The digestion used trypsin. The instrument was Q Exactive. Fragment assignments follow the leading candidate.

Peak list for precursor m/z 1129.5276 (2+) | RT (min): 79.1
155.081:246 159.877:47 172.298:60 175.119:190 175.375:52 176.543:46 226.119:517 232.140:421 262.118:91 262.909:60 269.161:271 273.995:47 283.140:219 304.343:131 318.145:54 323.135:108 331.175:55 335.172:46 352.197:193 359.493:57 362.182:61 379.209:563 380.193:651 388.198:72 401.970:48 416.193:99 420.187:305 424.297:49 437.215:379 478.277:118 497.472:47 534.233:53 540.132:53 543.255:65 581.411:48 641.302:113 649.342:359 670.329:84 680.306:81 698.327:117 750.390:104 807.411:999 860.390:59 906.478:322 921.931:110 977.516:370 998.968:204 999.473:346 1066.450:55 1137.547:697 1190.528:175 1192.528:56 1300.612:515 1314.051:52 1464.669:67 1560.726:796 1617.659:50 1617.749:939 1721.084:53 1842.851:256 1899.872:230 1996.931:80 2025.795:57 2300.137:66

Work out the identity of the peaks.
| m/z | ion |
|---|---|
| 175.119 | y1+ |
| 232.140 | y2+ |
| 379.209 | y3+ |
| 478.277 | y4+ |
| 649.342 | y6+ |
| 750.390 | y7+ |
| 807.411 | y8+ |
| 906.478 | y9+ |
| 977.516 | y10+ |
| 1137.547 | y11+ |
| 1300.612 | y12+ |
| 1560.726 | y14+ |
| 1617.749 | y15+ |
| 1842.851 | y17+ |
| 921.931 | y17++ |
| 1899.872 | y18+ |
| 1996.931 | y19+ |
| 998.968 | y19++ |
| 262.118 | b3+ |
| 416.193 | b5+ |
| 641.302 | b7+ |
| 698.327 | b8+ |
| 362.182 | y3-NH3+ |
| 388.198 | a5+ |
| 670.329 | a8+ |
| 155.081 | internal PG |
| 226.119 | internal PQ |
| 283.140 | internal GPQ |
| 318.145 | internal GPY |
| 380.193 | internal PGPQ |
| 437.215 | internal PGPQG |
| 543.255 | internal PQGPY |
| 999.473 | y19++ 13C |

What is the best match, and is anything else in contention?
1) GGFPGPQGPYYC[Carbamidomethyl]AVGTGNVFGR [0.99]